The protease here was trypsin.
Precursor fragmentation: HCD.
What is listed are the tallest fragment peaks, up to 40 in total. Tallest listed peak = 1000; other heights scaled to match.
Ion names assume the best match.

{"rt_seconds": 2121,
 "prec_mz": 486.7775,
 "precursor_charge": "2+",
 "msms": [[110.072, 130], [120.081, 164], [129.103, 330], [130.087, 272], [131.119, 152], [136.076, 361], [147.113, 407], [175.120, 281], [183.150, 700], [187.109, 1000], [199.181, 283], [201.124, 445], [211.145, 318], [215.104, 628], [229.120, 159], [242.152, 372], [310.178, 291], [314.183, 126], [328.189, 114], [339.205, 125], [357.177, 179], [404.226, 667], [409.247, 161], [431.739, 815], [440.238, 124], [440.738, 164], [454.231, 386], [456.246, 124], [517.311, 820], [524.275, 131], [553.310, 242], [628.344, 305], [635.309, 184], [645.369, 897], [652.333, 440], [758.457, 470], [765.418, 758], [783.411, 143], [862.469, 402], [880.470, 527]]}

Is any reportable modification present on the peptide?
No modifications to list.

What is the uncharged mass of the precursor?
It comes to 971.540 Da, via (m/z − 1.00728) × 2.

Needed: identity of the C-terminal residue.
That is arginine (R).

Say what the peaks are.
y1 175.120, y4 404.226, y5 517.311, y6 645.369, y7 758.457, b2 215.104, b3 328.189, b4 456.246, y6-NH3 628.344, y6-H2O++ 314.183, b3-H2O 310.178, a2 187.109, internal LGA 242.152

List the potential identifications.
1) DVIQLGATR (99%)

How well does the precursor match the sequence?
The deviation from the calculated m/z of 486.7773 is +0.5 ppm.